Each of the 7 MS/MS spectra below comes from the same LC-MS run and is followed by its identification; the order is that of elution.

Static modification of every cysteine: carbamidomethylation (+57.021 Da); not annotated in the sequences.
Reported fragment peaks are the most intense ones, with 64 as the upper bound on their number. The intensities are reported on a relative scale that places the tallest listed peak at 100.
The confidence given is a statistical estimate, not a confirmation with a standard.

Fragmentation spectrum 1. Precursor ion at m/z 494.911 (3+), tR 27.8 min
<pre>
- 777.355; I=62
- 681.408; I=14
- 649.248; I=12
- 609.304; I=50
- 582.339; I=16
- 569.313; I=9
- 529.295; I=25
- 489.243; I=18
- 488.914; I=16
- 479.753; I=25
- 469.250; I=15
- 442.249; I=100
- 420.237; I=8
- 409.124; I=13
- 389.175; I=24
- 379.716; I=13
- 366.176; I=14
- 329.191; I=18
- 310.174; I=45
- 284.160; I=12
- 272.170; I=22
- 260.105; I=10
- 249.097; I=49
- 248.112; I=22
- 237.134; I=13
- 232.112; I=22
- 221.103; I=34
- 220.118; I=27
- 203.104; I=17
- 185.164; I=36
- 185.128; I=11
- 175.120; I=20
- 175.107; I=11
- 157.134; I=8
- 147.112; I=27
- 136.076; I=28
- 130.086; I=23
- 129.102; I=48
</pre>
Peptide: QHCVAETATRPGR (99%)
Modified residues: only the fixed ones; Calculated monoisotopic mass: 1481.7157 Da; Stretches of unproven order: Q1-H2, A5-E6, T7-R10, P11-G12
Fragment matches: y1 = 175.120 | y3 = 329.191 | y7++ = 379.716 | y9++ = 479.753 | y10++ = 529.295 | y11++ = 609.304 | y5-NH3 = 569.313 | b2-H2O = 248.112 | b2-NH3 = 249.097 | b3-NH3 = 409.124 | p-H2O+++ = 488.914 | p-NH3+++ = 489.243

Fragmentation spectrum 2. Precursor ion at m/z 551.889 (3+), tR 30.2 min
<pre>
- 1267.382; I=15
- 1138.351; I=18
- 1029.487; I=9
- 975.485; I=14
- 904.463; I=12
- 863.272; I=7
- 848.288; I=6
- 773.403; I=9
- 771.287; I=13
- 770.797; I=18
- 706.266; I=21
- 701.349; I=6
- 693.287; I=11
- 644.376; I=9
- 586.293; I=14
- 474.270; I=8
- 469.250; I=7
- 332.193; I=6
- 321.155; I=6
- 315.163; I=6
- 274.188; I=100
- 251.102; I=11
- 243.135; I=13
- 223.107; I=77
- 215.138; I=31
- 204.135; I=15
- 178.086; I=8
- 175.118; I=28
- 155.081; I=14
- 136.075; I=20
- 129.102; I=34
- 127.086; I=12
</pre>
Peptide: IECDDRGDGSCDVR (90%)
Modified residues: only the fixed ones; Calculated monoisotopic mass: 1652.6519 Da; From protein: Filamin-C (Flnc, D3ZHA0); Protein's organism: Rattus norvegicus; Stretches of unproven order: C3-D8, G9-D12
Fragment matches: y1 = 175.118 | y2 = 274.188 | y6 = 693.287 | y12++ = 706.266 | y13++ = 770.797 | b2 = 243.135 | a2 = 215.138

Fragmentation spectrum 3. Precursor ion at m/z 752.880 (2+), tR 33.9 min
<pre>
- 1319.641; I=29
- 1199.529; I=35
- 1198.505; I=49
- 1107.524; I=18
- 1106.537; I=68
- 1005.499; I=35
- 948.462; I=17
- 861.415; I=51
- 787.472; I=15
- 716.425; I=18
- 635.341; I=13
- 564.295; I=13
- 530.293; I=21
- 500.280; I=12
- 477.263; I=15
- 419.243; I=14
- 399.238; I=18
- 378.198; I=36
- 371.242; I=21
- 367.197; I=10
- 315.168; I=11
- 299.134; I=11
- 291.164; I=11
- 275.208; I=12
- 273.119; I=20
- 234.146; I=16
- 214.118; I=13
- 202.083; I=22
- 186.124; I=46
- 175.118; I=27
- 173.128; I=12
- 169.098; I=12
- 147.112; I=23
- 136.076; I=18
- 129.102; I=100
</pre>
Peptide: GKGGVTGSPEASVSGSK (99%)
Modified residues: none; Calculated monoisotopic mass: 1503.7529 Da; From protein: AHNAK nucleoprotein (Ahnak, A0ABK0LFP9); Protein's organism: Rattus norvegicus; Stretches of unproven order: G1-K2, G3-V5, P9-E10
Fragment matches: y1 = 147.112 | y2 = 234.146 | y3 = 291.164 | y4 = 378.198 | y5 = 477.263 | y6 = 564.295 | y7 = 635.341 | y9 = 861.415 | y10 = 948.462 | y11 = 1005.499 | y12 = 1106.537 | y15 = 1319.641 | b2 = 186.124 | b5 = 399.238 | b6 = 500.280 | y1-H2O = 129.102 | b2-NH3 = 169.098 | a5 = 371.242 | int. GGV = 214.118 | int. GGVT = 315.168

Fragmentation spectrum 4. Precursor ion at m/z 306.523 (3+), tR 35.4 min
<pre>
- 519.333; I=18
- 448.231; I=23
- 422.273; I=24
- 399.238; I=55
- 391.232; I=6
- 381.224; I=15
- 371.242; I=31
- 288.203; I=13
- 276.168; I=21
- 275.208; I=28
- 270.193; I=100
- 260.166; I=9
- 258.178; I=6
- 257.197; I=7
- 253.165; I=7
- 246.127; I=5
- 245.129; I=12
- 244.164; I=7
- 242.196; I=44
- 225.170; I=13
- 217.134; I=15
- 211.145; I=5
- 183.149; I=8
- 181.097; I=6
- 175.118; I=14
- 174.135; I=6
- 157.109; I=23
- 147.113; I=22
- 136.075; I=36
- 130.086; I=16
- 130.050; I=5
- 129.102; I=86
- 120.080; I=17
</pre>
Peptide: RLEPFKK (99%)
Modified residues: none; Calculated monoisotopic mass: 916.5494 Da; From protein: Xanthine dehydrogenase/oxidase (Xdh, P22985); Protein's organism: Rattus norvegicus; Stretches of unproven order: none
Fragment matches: y1 = 147.113 | y2 = 275.208 | y3 = 422.273 | y4 = 519.333 | y4++ = 260.166 | y6++ = 381.224 | b2 = 270.193 | b3 = 399.238 | y1-H2O = 129.102 | y1-NH3 = 130.086 | y2-H2O = 257.197 | y2-NH3 = 258.178 | b2-NH3 = 253.165 | a2 = 242.196 | a3 = 371.242 | int. PF-CO = 217.134 | int. PF = 245.129 | int. FK = 276.168 | F immonium = 120.080

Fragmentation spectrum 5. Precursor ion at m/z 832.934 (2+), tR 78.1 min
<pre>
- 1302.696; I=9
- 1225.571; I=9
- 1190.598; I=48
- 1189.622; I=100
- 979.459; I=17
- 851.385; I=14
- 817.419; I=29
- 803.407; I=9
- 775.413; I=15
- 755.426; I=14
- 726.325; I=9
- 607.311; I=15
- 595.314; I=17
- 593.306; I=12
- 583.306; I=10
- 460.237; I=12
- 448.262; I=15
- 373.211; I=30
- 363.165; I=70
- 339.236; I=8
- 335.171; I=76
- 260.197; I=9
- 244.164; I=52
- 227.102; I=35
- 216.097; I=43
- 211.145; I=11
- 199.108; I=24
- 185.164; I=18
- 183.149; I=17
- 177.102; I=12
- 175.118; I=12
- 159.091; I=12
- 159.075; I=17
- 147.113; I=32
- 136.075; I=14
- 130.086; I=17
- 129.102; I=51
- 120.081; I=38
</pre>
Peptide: SAGFIPIKEDFSPEK (90%)
Modified residues: none; Calculated monoisotopic mass: 1663.8457 Da; From protein: Microtubule-associated protein 1B (Map1b, P15205); Protein's organism: Rattus norvegicus; Stretches of unproven order: S1-A2, P6-I7, E9-D10, P13-E14
Fragment matches: y1 = 147.113 | y3 = 373.211 | y4 = 460.237 | y5 = 607.311 | y7 = 851.385 | y8 = 979.459 | y10 = 1189.622 | y10++ = 595.314 | y11 = 1302.696 | b2 = 159.075 | b3 = 216.097 | b4 = 363.165 | y1-H2O = 129.102 | y1-NH3 = 130.086 | a4 = 335.171 | int. IP-CO = 183.149 | int. PE-CO = 199.108 | int. IP = 211.145 | int. PE = 227.102 | int. PIKED = 583.306 | F immonium = 120.081

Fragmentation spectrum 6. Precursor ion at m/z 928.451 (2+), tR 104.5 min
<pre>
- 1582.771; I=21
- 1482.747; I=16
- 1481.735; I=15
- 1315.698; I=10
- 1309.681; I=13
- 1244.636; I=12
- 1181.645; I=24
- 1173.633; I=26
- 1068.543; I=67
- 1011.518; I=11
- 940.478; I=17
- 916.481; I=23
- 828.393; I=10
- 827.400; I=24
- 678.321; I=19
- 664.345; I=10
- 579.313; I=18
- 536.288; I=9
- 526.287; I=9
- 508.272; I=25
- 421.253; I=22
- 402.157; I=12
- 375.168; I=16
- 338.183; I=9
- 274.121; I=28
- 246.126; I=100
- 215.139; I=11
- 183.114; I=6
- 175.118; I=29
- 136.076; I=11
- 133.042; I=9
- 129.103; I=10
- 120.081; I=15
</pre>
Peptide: CITGDQLGALYQDFVR (99%)
Modified residues: only the fixed ones; Calculated monoisotopic mass: 1854.8934 Da; From protein: Gamma-enolase (Eno2, P07323); Protein's organism: Rattus norvegicus; Stretches of unproven order: C1-I2, G4-D5, Q6-L7, F14-V15
Fragment matches: y1 = 175.118 | y3 = 421.253 | y4 = 536.288 | y5 = 664.345 | y6 = 827.400 | y7 = 940.478 | y8 = 1011.518 | y9 = 1068.543 | y11 = 1309.681 | y13 = 1481.735 | y14 = 1582.771 | b2 = 274.121 | b3 = 375.168 | a1 = 133.042 | a2 = 246.126 | int. IT = 215.139 | int. TGDQ = 402.157 | F immonium = 120.081 | Y immonium = 136.076 | y13 isotope = 1482.747

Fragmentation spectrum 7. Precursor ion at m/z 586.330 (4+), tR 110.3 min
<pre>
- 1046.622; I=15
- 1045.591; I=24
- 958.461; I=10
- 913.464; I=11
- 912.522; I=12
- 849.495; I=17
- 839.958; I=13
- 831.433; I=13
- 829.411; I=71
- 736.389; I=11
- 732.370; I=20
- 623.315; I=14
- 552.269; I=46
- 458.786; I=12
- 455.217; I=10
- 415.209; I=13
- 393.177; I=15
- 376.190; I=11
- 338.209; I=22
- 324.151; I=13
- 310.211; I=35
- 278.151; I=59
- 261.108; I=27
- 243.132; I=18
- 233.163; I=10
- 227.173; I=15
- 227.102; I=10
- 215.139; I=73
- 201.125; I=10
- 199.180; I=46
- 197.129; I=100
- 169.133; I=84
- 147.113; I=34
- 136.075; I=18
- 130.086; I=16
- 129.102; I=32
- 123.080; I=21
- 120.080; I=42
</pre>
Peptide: ELLLPVLIKDHLEPPEIDMK (90%)
Modified residues: none; Calculated monoisotopic mass: 2341.2967 Da; From protein: Titin (Ttn, A0A8I5ZUN3); Protein's organism: Rattus norvegicus; Stretches of unproven order: E1-L2, L3-L12, P15-I17
Fragment matches: y1 = 147.113 | y2 = 278.151 | y3 = 393.177 | y6 = 732.370 | y7 = 829.411 | y7++ = 415.209 | y8 = 958.461 | b2 = 243.132 | y1-H2O = 129.102 | y1-NH3 = 130.086 | b3-H2O = 338.209 | a2 = 215.139 | int. LPV = 310.211 | int. PPEID = 552.269

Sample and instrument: The sample under study is from Rattus norvegicus. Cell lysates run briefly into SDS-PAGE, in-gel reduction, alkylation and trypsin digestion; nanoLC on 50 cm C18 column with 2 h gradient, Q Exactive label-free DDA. The protein sample was treated with trypsin for digestion. Instrument: Q Exactive.